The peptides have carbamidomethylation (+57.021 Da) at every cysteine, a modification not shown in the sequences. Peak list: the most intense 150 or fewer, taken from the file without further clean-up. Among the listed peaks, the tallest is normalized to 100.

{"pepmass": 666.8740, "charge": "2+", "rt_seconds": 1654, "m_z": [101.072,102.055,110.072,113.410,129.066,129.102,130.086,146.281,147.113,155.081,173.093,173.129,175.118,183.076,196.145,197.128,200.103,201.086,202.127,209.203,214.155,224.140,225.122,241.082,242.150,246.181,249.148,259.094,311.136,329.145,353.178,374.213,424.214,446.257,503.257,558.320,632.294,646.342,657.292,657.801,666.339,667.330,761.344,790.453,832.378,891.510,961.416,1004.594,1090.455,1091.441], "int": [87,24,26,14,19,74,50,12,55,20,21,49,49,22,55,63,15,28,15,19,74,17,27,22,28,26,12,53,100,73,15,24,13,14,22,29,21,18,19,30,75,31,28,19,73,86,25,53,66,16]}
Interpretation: EAQLTSSKEIVK - very high, 99%
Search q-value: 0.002
Source protein: DNA repair protein RAD50 (RAD50, Q92878)
Location: 231-242
Protein's organism: Homo sapiens
Precursor neutral mass: 1331.733 Da
Stretches of unproven order: E1-A2, S6-I10
Labelled peaks:
- b3-H2O, 311.14
- imm. Q, 101.07
- y8, 891.51
- y1-H2O, 129.10
- b3, 329.15
- y1, 147.11
- y9, 1004.59
- y1-NH3, 130.09
- y10-NH3^2, 558.32
- b2, 201.09
- y2, 246.18
- a1, 102.06
- b2-H2O, 183.08
- a2, 173.09
- y7, 790.45
- y8^2, 446.26
- b4-H2O, 424.21
Looks chimeric with: QLEEAEEEAQR, charge 2, m/z 666.31; its peaks: y1 175.12, b2 242.15, y3 374.21, y4 503.26, y5 632.29, y6 761.34, y7 832.38, y8 961.42, y9 1090.46

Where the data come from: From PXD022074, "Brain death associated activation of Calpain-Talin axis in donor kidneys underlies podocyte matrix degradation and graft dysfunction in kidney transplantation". The analysed material came from Homo sapiens. Conditions of this sample: run type: fraction series; material: kidney cortex biopsy, pooled; fraction: gel slice 06. Proteins were digested with trypsin. Which instrument? Q Exactive HF.